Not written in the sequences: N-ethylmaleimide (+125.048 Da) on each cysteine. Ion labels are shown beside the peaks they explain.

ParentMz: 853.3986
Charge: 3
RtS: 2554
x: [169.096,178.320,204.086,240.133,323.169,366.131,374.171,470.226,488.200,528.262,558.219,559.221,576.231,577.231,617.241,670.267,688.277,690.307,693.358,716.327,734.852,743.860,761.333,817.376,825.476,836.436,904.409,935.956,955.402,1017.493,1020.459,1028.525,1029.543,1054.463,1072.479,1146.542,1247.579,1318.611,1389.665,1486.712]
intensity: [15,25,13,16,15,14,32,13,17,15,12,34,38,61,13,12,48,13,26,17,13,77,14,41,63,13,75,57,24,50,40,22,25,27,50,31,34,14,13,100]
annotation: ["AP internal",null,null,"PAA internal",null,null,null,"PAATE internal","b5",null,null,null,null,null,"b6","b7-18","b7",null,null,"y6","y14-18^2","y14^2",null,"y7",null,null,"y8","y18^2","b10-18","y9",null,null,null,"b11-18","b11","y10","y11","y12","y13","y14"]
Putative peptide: PSSTDEAPSTVPAATELSTSSTHER (confidence 0.99)
Mods: none
Formula: C104H168N30O45
Precursor mass error: -1.6 ppm
Bond coverage: 12 of 24
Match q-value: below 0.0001
Residues the ladder does not order: P1-D5, P8-V11, S20-R25

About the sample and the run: Organisms in this study: Yarrowia lipolytica and Rhodotorula toruloides. Conditions of this sample: strain: IFO0880; material: cells; method: label-free data-dependent acquisition, Orbitrap Fusion Lumos. The digest was prepared with trypsin. Ions fragmented via HCD.